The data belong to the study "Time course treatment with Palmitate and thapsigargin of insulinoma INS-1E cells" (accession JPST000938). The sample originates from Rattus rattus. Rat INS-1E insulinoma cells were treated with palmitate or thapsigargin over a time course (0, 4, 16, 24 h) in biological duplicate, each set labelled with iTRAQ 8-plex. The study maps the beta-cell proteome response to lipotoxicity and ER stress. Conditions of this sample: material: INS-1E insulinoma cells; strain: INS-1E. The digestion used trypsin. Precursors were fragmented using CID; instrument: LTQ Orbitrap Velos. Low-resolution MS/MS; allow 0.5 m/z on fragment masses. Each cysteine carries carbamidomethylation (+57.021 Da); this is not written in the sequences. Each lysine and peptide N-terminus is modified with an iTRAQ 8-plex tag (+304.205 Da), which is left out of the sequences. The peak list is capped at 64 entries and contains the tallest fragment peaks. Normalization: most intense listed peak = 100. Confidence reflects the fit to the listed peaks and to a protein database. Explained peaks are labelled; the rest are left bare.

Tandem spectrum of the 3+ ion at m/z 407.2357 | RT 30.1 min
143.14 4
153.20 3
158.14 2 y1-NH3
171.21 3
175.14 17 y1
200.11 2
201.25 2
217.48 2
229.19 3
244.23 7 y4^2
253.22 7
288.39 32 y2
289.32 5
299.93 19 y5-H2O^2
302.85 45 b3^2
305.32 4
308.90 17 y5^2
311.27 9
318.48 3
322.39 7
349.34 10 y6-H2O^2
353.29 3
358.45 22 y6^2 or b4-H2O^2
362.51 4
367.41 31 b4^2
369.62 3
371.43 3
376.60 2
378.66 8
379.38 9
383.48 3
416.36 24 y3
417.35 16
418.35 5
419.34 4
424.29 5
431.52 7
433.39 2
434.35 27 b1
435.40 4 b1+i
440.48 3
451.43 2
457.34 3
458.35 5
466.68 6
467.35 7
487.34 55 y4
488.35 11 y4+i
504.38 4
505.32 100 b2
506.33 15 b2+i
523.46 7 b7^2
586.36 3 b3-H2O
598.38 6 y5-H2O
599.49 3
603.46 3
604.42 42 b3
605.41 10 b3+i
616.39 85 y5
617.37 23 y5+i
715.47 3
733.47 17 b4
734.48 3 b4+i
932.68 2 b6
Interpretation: EAVEAQIR
Confidence in the match: 99%
Modifications: only the fixed ones
Monoisotopic mass: 1218.6875 Da
Mass error: -1.8 ppm
Share of listed intensity explained: 79%
From protein: Lipopolysaccharide-responsive and beige-like anchor protein (Lrba, A0A0G2JYR4)
Observed mass: 1218.685 Da
Stretches of unproven order: none